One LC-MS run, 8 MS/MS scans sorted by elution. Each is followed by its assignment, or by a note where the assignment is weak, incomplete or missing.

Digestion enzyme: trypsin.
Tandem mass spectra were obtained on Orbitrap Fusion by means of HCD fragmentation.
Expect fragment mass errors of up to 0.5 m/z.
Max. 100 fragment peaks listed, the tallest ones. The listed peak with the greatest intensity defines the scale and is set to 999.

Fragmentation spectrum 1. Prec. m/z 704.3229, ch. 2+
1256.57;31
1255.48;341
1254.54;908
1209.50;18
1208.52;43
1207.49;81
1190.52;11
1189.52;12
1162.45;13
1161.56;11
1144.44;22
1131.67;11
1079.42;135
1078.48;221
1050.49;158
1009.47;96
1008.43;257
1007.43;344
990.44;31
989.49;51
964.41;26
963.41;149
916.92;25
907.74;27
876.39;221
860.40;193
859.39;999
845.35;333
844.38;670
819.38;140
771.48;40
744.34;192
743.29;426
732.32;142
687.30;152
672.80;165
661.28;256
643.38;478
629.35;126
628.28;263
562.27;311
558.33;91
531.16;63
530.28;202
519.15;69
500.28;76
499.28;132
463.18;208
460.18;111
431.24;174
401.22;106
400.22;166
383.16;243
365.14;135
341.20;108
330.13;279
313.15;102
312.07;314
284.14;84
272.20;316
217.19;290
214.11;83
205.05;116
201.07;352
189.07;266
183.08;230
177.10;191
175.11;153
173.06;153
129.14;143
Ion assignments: y1 = 175.11; y2 = 272.20; y3 = 400.22; y4 = 499.28; y5 = 628.28; y6 = 743.29; y7 = 844.38; y8 = 1007.43; y9 = 1078.48; y10 = 1207.49; b2 = 201.07; b3 = 330.13; y8-H2O = 989.49; y10-H2O = 1189.52; b2-H2O = 183.08; b3-H2O = 312.07; a2 = 173.06; b4-H2O or y3-NH3 = 383.16; y5 M+1 = 629.35; y6 M+1 = 744.34; y7 M+1 = 845.35; y9 M+1 = 1079.42; y10 M+1 = 1208.52
Best match: EAEAYTN(deam)EVQPR (confidence 0.95)

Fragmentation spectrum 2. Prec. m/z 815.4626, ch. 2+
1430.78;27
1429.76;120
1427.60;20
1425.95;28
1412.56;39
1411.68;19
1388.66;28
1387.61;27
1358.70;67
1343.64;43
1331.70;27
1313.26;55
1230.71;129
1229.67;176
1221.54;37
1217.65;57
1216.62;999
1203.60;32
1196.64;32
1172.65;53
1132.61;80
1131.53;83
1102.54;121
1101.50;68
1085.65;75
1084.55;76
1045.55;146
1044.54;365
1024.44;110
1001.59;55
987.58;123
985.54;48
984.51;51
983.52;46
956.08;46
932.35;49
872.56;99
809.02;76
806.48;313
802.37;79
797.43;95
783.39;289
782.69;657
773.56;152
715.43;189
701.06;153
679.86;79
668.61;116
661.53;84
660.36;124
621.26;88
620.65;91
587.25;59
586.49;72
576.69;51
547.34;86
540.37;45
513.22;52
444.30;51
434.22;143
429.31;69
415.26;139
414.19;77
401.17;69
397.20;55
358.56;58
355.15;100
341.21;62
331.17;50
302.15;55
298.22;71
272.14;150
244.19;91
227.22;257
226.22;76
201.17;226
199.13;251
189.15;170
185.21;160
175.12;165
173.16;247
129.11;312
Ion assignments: y1 = 175.12; y4 = 434.22; y5 = 547.34; y6 = 660.36; y7 = 773.56; y8 = 872.56; y9 = 987.58; y10 = 1044.54; y11 = 1172.65; y12 = 1229.67; y13 = 1358.70; y13++ = 679.86; y14 = 1429.76; y14++ = 715.43; b2 = 201.17; b3 = 272.14; b4 = 401.17; b12 = 1196.64; y14-H2O = 1411.68; a2 = 173.16; a3 = 244.19; precursor-H2O++ = 806.48; y10 M+1 = 1045.55; y12 M+1 = 1230.71; y14 M+1 = 1430.78
Best match: TVAEGKGN(deam)VILIGTTR (confidence 0.98)

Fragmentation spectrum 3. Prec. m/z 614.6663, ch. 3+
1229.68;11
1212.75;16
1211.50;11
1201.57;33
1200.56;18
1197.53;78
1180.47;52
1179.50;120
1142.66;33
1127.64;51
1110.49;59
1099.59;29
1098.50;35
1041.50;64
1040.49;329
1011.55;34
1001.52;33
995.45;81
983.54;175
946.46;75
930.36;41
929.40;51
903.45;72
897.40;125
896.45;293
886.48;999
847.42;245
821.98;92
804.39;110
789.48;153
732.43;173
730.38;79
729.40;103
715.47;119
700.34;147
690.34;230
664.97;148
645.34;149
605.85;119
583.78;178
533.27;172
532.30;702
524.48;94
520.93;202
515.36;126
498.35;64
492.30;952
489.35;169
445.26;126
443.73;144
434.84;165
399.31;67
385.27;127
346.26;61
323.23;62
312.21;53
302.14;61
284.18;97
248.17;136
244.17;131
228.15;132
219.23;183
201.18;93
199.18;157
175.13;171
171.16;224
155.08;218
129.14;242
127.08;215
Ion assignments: y1 = 175.13; y2 = 346.26; y3 = 445.26; y4 = 532.30; y5 = 645.34; y5++ = 323.23; y6 = 732.43; y7 = 847.42; y8 = 946.46; y10 = 1142.66; y11 = 1229.68; b6 = 700.34; b7++ = 399.31; b8 = 896.45; b9 = 995.45; b9++ = 498.35; b10 = 1110.49; b11 = 1197.53; y6-NH3 = 715.47; y8-NH3 = 929.40; y14-H2O++ = 789.48; b9-H2O++ = 489.35; b13-H2O++ = 690.34; a2 = 219.23; y4 M+1 = 533.27; b8 M+1 = 897.40
Best match: VFQTHSPVVDSISVK(carb)R (confidence 0.90)

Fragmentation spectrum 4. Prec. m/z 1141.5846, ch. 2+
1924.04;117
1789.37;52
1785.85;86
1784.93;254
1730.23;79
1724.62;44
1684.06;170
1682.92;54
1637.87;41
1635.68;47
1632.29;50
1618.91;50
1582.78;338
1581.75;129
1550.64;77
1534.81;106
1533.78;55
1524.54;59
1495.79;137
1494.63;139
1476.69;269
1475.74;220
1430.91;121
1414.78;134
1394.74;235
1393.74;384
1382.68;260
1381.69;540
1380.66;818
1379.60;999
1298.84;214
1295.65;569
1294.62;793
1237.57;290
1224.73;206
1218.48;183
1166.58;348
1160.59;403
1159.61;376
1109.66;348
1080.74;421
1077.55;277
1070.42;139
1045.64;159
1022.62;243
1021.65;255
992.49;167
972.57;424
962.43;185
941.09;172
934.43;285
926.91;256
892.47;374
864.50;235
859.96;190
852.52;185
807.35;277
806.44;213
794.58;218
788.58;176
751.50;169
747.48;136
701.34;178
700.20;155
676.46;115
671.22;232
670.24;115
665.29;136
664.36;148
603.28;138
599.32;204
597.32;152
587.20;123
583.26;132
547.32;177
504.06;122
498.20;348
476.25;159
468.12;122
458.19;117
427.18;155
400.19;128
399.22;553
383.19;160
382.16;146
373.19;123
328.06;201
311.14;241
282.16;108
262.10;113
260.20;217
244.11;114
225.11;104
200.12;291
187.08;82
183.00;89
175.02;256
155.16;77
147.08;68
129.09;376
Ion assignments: y1 = 147.08; y2 = 260.20; y4 = 476.25; y5 = 547.32; y8 = 806.44; y10 = 992.49; y12 = 1166.58; y13 = 1237.57; y14 = 1294.62; y15 = 1393.74; y16 = 1494.63; y17 = 1581.75; y18 = 1682.92; y19++ = 892.47; b2 = 200.12; b3 = 328.06; b4 = 399.22; b5 = 498.20; b6 = 599.32; b16 = 1475.74; y1-H2O = 129.09; y4-H2O = 458.19; y7-H2O = 701.34; y16-H2O = 1476.69; b2-NH3 = 183.00; b3-NH3 = 311.14; b4-NH3 = 382.16; a18 = 1635.68; b4 M+1 = 400.19; y14 M+1 = 1295.65; y15 M+1 = 1394.74; y16 M+1 = 1495.79
Best match: AQQAVTTSTVGASSSVSTAAESLK with an M+1 precursor (confidence 0.99)

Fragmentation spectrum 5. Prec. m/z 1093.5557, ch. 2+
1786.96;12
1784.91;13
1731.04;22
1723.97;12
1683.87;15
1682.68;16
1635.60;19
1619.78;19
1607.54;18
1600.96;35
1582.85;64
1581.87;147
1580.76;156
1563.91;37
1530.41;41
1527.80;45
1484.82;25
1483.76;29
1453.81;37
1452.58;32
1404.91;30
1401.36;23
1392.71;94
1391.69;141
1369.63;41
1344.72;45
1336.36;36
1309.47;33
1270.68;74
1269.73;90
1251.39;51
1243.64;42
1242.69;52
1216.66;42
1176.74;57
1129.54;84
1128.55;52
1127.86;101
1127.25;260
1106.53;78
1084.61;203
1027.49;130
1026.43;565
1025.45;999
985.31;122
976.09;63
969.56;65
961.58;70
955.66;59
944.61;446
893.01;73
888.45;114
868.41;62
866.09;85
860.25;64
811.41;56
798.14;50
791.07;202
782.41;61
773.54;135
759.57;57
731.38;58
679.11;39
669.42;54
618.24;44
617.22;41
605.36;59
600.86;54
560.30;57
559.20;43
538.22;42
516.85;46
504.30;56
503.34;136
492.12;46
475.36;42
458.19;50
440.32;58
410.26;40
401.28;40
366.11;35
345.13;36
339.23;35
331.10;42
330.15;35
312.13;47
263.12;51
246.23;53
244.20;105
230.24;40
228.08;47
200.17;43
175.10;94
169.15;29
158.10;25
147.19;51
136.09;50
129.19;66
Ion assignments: y1 = 147.19; y4 = 503.34; y5 = 618.24; y6 = 731.38; y7 = 868.41; y8 = 969.56; y9 = 1106.53; y10 = 1269.73; y12 = 1483.76; y13 = 1580.76; y13++ = 791.07; y15 = 1784.91; y15++ = 893.01; y17++ = 985.31; b3 = 330.15; b4 = 401.28; b5 = 458.19; b6 = 605.36; b11 = 1216.66; b15 = 1682.68; y1-H2O = 129.19; y13-NH3 = 1563.91; b3-H2O = 312.13; b5-H2O = 440.32; a8 = 773.54; a9 = 888.45; Y immonium = 136.09; y4 M+1 = 504.30; y10 M+1 = 1270.68; y12 M+1 = 1484.82; y13 M+1 = 1581.87; b15 M+1 = 1683.87
Best match: TDLAGFPVDYHTHLDSLRK with an M+1 precursor (confidence 0.99)

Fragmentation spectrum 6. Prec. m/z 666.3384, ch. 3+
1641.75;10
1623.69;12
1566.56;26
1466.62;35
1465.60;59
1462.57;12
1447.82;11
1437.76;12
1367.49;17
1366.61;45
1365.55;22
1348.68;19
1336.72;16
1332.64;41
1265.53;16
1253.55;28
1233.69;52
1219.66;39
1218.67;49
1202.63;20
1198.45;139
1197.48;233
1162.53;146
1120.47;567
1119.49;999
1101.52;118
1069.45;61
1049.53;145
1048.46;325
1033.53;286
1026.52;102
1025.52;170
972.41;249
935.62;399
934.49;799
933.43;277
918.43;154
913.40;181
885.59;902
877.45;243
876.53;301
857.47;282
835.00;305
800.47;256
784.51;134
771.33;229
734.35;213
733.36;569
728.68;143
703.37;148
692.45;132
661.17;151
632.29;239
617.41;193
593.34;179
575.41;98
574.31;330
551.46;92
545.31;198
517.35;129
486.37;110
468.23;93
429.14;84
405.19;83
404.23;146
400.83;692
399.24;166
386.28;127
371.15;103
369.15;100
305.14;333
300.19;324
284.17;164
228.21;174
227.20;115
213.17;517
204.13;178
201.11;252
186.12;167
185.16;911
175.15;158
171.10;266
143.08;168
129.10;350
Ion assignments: y2 = 204.13; y3 = 305.14; y4 = 404.23; y5 = 517.35; y6 = 574.31; y7 = 703.37; y8 = 800.47; y8++ = 400.83; y9 = 857.47; y9++ = 429.14; y10 = 972.41; y11 = 1101.52; y11++ = 551.46; y12 = 1202.63; y13 = 1365.55; y15++ = 835.00; y16++ = 885.59; b3 = 228.21; b6 = 632.29; b9 = 1025.52; b11 = 1197.48; y4-H2O = 386.28; y16-H2O++ = 876.53; b2 or y1-H2O = 129.10; y6 M+1 = 575.41; b9 M+1 = 1026.52; b11 M+1 = 1198.45
Best match: AGVTFRYTEN(deam)GPEGLVTGK (confidence 0.98)

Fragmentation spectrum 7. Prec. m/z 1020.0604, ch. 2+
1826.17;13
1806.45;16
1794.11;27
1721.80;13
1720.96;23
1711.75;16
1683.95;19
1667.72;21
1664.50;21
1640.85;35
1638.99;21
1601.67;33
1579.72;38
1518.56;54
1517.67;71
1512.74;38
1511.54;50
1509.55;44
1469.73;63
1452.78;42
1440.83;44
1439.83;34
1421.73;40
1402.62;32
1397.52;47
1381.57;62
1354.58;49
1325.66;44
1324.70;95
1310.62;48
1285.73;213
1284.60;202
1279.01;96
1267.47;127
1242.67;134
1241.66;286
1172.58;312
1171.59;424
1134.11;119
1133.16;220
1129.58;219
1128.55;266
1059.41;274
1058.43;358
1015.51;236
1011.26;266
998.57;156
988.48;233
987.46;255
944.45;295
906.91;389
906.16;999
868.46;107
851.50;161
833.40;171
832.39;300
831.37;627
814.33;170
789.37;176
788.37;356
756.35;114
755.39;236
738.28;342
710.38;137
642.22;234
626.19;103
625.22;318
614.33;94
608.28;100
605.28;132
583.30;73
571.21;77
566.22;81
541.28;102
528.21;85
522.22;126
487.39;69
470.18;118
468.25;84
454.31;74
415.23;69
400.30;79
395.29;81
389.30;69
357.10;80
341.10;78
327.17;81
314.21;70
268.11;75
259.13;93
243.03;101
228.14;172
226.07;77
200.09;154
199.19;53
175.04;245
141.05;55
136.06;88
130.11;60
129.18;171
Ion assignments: y3 = 389.30; y5 = 605.28; y7 = 831.37; y9 = 987.46; y10 = 1058.43; y11 = 1171.59; y12 = 1284.60; b4 = 400.30; b5 = 528.21; b6 = 642.22; b7 = 755.39; b8 = 868.46; y2-H2O = 200.09; y7-NH3 = 814.33; b3-H2O = 268.11; b6-NH3 = 625.22; b7-NH3 = 738.28; b8-NH3 = 851.50; a6 = 614.33; precursor-H2O++ = 1011.26; b6-NH3 M+1 = 626.19; b7 M+1 = 756.35; y7 M+1 = 832.39; y10 M+1 = 1059.41; y11 M+1 = 1172.58
Best match: ITANQNLIIAGVPESEK(carb)AK (confidence 0.65); else ITANQNLIIAGVPESEKAK(carb) (confidence 0.20)
Too few site-determining ions to place the modification firmly.

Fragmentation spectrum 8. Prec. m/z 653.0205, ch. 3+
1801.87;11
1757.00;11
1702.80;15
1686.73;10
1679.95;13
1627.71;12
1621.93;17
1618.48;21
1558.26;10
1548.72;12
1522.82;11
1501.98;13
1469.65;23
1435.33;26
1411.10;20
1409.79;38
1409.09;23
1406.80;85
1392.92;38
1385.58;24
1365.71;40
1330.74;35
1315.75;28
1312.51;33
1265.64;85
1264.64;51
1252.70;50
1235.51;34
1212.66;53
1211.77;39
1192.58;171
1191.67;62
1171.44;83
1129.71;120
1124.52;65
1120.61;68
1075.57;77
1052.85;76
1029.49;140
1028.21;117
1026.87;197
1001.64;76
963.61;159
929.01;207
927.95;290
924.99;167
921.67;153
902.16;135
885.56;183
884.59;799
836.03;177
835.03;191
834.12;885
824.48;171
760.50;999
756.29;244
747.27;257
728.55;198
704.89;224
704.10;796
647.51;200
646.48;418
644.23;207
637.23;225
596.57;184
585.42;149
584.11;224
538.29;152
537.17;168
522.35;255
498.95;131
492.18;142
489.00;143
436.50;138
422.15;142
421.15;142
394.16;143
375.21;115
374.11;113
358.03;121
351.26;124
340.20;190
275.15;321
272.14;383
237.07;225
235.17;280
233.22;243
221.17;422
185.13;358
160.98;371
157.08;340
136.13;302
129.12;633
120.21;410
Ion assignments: y3 = 275.15; y7++ = 394.16; y9 = 1029.49; y10 = 1192.58; y11++ = 646.48; y12 = 1406.80; y12++ = 704.10; y13++ = 760.50; y14++ = 834.12; y15++ = 884.59; y16++ = 927.95; b10++ = 585.42; y1-H2O = 129.12; b3-H2O = 272.14; a2 = 160.98; a5 = 522.35; a6 or y11-H2O++ = 637.23; F immonium = 120.21; Y immonium = 136.13
Best match: TSTFLDVYIERDLKAGK with an M+1 precursor (confidence 0.99)